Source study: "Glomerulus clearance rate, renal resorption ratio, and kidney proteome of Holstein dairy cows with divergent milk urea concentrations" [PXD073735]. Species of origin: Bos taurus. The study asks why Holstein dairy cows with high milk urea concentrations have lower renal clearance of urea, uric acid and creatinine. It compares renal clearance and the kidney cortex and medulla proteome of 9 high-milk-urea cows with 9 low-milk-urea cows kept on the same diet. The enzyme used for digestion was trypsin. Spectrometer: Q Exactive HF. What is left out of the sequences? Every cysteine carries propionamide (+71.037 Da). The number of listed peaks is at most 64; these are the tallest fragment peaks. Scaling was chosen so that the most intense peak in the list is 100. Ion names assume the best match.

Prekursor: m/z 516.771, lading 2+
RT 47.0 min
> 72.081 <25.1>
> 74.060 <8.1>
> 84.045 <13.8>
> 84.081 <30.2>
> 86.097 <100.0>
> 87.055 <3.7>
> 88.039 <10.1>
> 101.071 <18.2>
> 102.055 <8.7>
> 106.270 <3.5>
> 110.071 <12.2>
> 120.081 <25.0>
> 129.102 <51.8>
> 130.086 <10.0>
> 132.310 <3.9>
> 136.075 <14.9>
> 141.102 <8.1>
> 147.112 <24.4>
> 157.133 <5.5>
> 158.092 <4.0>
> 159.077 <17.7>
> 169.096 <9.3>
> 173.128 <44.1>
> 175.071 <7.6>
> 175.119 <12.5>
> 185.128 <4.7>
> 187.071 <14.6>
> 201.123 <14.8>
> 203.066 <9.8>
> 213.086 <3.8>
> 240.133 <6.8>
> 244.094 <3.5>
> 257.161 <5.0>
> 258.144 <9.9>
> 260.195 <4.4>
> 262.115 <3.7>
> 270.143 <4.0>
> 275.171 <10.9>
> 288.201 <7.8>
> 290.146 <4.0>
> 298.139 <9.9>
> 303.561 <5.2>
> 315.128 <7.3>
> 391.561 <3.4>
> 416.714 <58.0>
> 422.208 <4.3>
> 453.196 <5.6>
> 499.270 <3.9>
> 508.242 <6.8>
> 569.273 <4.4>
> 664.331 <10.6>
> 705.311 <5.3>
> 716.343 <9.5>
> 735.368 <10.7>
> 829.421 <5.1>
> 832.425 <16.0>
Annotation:
mz,ion
84.045,imm(E-H2O)
84.081,imm(K-NH3)
86.097,imm(L/I)
102.055,imm(E)
129.102,y1-H2O
130.086,y1-NH3
147.112,y1
173.128,a2
201.123,b2
240.133,LSG-H2O internal
258.144,LSG internal
298.139,PAE internal
416.714,y8++
422.208,y4
664.331,y6
735.368,y7
832.425,y8
Possible sequences:
1. SLPAELSGMK [0.95]
Formula: C44H77N11O15S
Calculated mass: 1031.5321 Da
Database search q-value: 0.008
From protein: Leucine-rich repeat-containing protein 40 (LRRC40, A0A3Q1MRT9)
Protein positions: 211-220
Neutral mass: 1031.527 Da